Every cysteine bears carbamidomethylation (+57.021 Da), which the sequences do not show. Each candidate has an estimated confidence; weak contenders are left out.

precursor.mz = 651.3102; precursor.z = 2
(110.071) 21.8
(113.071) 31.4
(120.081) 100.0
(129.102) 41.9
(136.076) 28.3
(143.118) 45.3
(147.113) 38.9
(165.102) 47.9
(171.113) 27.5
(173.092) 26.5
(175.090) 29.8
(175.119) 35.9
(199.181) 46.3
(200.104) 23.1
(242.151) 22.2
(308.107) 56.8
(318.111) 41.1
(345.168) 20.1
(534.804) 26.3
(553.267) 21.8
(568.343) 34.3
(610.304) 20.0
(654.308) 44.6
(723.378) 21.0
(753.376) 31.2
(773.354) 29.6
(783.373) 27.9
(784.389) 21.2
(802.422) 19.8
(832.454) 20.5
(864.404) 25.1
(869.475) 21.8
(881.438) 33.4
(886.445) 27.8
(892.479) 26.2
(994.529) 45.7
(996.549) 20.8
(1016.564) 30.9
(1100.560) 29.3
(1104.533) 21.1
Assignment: FCLQVTSFDGK (good)
Modified residues: only the fixed ones; Bond coverage: 6 of 10; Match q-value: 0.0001
Peak annotations: Imm-F at 120.081 | b2 at 308.107 | y9 at 994.529 | y6 at 654.308 | y1-H2O at 129.102 | y1 at 147.113 | y8 at 881.438 | y7 at 753.376 | y8-NH3 at 864.404 | y5 at 553.267

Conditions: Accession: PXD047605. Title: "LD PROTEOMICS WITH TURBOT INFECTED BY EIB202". The biological material was derived from Scophthalmus maximus. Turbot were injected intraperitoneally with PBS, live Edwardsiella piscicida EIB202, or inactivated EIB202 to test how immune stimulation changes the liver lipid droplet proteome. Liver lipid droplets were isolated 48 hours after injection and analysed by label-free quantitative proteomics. Conditions of this sample: material: liver lipid droplets; time: 48 hours post-injection; treatment: PBS injection (control). Proteins were proteolysed with trypsin. MS2 spectra: HCD, acquired on Q Exactive HF.